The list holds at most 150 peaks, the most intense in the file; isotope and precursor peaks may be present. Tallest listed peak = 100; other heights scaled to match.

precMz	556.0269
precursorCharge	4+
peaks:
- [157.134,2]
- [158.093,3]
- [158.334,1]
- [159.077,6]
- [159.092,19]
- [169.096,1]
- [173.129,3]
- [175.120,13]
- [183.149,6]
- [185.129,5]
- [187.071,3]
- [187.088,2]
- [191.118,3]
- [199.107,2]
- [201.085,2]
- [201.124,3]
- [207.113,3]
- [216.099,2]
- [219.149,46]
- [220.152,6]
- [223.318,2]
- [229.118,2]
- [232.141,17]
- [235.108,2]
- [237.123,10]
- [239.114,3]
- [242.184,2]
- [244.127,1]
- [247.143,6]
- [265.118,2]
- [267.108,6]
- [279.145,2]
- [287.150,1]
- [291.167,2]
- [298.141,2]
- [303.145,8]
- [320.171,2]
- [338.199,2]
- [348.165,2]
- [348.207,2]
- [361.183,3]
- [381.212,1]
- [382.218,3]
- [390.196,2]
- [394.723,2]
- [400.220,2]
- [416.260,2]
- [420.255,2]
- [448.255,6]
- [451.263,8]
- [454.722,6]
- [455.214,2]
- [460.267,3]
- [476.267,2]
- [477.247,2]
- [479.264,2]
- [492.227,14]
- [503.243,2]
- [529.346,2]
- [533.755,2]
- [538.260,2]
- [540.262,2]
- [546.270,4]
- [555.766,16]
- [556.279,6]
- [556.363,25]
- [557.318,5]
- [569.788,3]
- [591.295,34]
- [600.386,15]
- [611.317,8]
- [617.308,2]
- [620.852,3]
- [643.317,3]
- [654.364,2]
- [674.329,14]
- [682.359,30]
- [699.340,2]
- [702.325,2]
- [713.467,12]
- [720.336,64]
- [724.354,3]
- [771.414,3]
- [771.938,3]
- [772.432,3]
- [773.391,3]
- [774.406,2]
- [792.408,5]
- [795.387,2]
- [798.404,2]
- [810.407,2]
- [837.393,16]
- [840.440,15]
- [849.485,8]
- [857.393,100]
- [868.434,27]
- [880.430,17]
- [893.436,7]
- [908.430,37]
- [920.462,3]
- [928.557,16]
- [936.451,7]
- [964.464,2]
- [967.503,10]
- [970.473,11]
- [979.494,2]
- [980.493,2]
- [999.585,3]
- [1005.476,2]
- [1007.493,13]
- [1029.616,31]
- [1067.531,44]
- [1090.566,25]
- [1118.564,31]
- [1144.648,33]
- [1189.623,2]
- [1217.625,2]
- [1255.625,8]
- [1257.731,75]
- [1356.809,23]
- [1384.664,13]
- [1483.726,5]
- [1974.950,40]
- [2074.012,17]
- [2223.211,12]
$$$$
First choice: FVYRPEAGYAPIHEVMEGR
Confidence: 99%
Mods: none; Molecular formula: C101H149N27O28S; Cleavages seen: 14 of 18; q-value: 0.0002
Assignments:
- y1-17, 158.093
- internal EG-28, 159.077
- internal AP, 169.096
- y1, 175.120
- internal EG, 187.071
- internal EA, 201.085
- internal EV-28, 201.124
- internal YA-28, 207.113
- a2, 219.149
- a2 M+1, 220.152
- internal EV, 229.118
- y2, 232.141
- internal YA, 235.108
- internal HE-28, 239.114
- b2, 247.143
- internal HE, 267.108
- internal PEA, 298.141
- internal YR, 320.171
- y3, 361.183
- a3, 382.218
- internal PIHE, 477.247
- internal IHEV, 479.264
- y4, 492.227
- b9-17^2, 533.755
- internal YRPE, 546.270
- y10^2, 569.788
- y5, 591.295
- b11-18^2, 617.308
- y6-18, 702.325
- y6, 720.336
- b6, 792.408
- y7, 857.393
- b8, 920.462
- y8, 970.473
- y9, 1067.531
- y17, 1974.950
- y18, 2074.012

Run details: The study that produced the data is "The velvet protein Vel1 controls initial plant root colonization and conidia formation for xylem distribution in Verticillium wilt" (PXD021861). In terms of species, the sample is from Verticillium dahliae JR2. Recorded for this sample: strain: JR2; material: mycelium; medium: potato dextrose medium; time: 72 h growth; extract: GFP-Trap affinity pull-down. Protease: trypsin. Analysis was carried out on Q Exactive HF. Note that fragments of known charge are reported as if singly charged.